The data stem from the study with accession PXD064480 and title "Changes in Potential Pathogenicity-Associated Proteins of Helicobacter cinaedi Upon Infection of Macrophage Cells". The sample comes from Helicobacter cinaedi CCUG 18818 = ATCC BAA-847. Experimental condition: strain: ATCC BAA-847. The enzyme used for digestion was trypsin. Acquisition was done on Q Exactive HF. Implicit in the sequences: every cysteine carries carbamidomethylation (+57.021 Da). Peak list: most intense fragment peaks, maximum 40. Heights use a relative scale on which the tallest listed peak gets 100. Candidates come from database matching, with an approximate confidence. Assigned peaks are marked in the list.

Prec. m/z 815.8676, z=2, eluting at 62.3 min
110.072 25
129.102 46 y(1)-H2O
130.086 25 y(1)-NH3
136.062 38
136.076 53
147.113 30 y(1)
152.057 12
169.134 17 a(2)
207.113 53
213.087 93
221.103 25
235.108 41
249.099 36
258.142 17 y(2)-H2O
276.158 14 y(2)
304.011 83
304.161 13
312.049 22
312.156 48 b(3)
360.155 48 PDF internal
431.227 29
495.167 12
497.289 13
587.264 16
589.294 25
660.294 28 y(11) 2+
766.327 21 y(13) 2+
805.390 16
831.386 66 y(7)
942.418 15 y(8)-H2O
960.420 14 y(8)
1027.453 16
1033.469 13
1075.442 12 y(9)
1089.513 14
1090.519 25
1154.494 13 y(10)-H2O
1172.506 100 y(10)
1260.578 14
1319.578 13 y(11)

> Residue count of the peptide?
It contains 14 residues.

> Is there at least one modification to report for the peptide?
Nope.

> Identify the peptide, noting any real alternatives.
VPDFPDEPSNEQEK, 0.99